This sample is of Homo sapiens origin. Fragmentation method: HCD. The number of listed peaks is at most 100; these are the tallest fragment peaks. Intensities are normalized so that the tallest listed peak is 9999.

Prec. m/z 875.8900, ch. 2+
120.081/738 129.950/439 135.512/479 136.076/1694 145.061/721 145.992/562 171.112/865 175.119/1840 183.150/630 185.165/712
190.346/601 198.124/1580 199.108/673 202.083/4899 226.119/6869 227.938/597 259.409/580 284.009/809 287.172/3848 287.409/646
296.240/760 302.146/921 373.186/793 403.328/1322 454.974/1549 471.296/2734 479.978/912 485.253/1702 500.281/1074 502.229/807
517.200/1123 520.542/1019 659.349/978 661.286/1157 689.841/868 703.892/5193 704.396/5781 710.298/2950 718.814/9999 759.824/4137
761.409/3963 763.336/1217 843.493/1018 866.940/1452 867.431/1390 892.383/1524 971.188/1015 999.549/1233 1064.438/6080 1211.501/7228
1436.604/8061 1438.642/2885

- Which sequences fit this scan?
  1) SGGLPQFGDEYDFYR, probability 0.99

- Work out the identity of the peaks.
  718.814  y11++
1436.604  y11
1211.501  y9
226.119  int. PQ
1064.438  y8
202.083  b3
710.298  y11-NH3++
175.119  y1
485.253  y3
136.076  imm(Y)
198.124  int. PQ-CO
892.383  y6
763.336  y5
661.286  y10-H2O++
171.112  int. GL
373.186  int. PQF
120.081  imm(F)
145.061  b2

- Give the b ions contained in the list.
  b2 and b3.

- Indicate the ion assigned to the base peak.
  m/z 718.814: y11++, the last 11 residues (PQFGDEYDFYR), charge 2+.

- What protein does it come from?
  Exosome complex component 10 (EXOSC10, Q01780), residues 50 to 64.

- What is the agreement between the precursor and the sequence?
  m/z calculated: 875.8890. Resulting error: +1.1 ppm.